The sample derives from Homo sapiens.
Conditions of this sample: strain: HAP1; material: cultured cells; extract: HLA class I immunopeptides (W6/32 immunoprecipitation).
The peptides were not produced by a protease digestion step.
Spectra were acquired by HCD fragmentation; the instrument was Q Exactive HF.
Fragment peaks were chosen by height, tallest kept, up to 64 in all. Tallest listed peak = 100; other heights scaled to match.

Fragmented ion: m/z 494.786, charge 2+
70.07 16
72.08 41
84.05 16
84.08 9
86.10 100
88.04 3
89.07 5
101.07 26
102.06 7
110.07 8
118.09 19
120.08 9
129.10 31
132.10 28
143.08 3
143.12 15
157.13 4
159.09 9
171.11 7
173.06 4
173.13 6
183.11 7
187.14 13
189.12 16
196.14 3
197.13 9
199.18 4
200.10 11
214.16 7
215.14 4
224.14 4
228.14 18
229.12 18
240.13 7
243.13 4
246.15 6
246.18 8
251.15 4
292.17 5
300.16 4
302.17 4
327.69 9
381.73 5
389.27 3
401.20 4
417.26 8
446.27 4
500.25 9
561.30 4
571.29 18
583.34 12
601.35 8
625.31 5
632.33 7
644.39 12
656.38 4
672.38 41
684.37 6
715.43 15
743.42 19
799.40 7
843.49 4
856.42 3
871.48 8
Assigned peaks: 118.09 -> y1 +V, 246.15 -> y2 +Q, 417.26 -> b3 +RLF, 601.35 -> b5 +PS, 672.38 -> b6 +A, 743.42 -> b7 +A, 871.48 -> b8 +Q, 228.14 -> y2-H2O, 229.12 -> y2-NH3, 300.16 -> y3-NH3, 583.34 -> b5-H2O, 292.17 -> b5-H2O++, 327.69 -> b6-H2O++, 389.27 -> a3, 644.39 -> a6, 715.43 -> a7, 843.49 -> a8, 143.08 -> internal AA, 200.10 -> internal AQ, 70.07 -> immonium P, 72.08 -> immonium V, 84.05 -> immonium Q-NH3, 86.10 -> immonium L/I, 101.07 -> immonium Q, 120.08 -> immonium F
Peptide call: RLFPSAAQV - very strong, 98%
Modifications: none | Calculated monoisotopic mass: 987.5502 Da | Cleavages seen: 5 of 8 | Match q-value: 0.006 | Source protein: Metalloreductase STEAP3 (STEAP3, Q658P3) | Position in protein: 66-74 | Organism: Homo sapiens | Observed mass: 987.557 Da